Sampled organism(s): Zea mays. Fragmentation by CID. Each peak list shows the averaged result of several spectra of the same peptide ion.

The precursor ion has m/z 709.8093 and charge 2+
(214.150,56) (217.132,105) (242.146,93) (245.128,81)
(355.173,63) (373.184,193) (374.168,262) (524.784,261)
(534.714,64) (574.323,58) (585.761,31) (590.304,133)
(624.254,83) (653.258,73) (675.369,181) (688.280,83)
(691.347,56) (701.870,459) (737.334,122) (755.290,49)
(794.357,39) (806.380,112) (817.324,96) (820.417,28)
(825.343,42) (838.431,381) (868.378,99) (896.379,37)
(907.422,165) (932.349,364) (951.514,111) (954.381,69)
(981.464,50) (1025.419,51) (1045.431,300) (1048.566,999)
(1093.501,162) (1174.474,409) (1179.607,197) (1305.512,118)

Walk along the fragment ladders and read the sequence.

Taking the precursor at m/z 709.8093 with its charge of 2+, we get a neutral mass of 1417.604 Da.

Take water plus a proton (19.018) as the start and read the y series from the C-terminus:
y(n) 688.280: +669.262 = residues left unassigned
y(n) 817.324: +129.044 = E
y(n) 932.349: +115.025 = D
y(n) 1045.431: +113.082 = L/I
y(n) 1174.474: +129.043 = E
y(n) 1305.512: +131.038 = M
From the end of the y ladder to the whole peptide (MH+): 113.10 = L/I

For the b series, read from the N-terminus and start from a proton (1.007):
b2 245.128: +244.121 = possibly F + P, or L/I + M (order not shown)
b3 374.168: +129.040 = E
b(n) 868.378: +494.210 = residues left unassigned
b(n) 981.464: +113.086 = L/I
Step from the final b ion to the whole peptide (MH+ - H2O): 419.14 = residues left unassigned

Across the two ladders, b 868.378 to the complement of y 688.280: 137.04 = H

Together the steps give LMELDEHL[419.14 Da], with each open stretch written as its mass. Any L could be I.

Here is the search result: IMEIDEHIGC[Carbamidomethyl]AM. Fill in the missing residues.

GC[Carbamidomethyl]AM weighs 419.130, for the gap of 419.14.
Whole peptide: calculated 1417.604 Da, measured 1417.604.

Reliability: near certain, 99%
Identified fragments: 217.132 a_2+, 245.128 b_2+, 374.168 b_3+, 653.258 y_11++, 688.280 y_6+, 817.324 y_7+, 868.378 b_7+, 932.349 y_8+, 981.464 b_8+, 1045.431 y_9+, 1174.474 y_10+, 1305.512 y_11+